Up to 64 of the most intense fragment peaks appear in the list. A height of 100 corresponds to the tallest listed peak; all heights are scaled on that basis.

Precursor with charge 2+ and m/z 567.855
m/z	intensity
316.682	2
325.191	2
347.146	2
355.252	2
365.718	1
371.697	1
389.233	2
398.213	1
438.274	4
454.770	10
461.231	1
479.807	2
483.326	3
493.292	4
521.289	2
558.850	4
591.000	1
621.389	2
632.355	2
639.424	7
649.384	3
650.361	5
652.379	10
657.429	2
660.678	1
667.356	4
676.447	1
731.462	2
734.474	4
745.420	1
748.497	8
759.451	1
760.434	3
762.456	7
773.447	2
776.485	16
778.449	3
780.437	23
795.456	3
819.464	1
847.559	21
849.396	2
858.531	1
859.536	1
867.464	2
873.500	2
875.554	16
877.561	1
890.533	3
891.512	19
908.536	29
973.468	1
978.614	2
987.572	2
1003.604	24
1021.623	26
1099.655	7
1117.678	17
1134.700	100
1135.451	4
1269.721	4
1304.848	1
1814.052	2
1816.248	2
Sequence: LLKQRHVQL
ID confidence: 99%
Chemical formula: C51H91N17O12 | Intensity explained: 74% | Bonds covered: 8 of 8 | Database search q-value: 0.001 | Neutral mass: 1133.695 Da | Residues the ladder does not order: none
Peak labels:
- b7^2, 438.274
- y7^2, 454.770
- b4, 483.326
- b8-H2O^2, 493.292
- int QRHV, 521.289
- p-H2O^2, 558.850
- b5, 639.424
- y5, 652.379
- a6, 748.497
- b6-NH3, 759.451
- b6, 776.485
- y6, 780.437
- a7, 847.559
- b7-NH3, 858.531
- b7, 875.554
- y7-NH3, 891.512
- y7, 908.536
- b8, 1003.604
- y8, 1021.623
- p, 1134.700

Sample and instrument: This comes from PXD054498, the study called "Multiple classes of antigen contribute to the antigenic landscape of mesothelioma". The sample analysed here came from Homo sapiens. Conditions of this sample: material: pleural effusion cells; clinical group: epithelioid malignant pleural mesothelioma; extract: HLA class I peptides (W6/32 immunoprecipitation). Digestion protocol: none (no protease). The experiment used Bruker Daltonics timsTOF series as its mass spectrometer.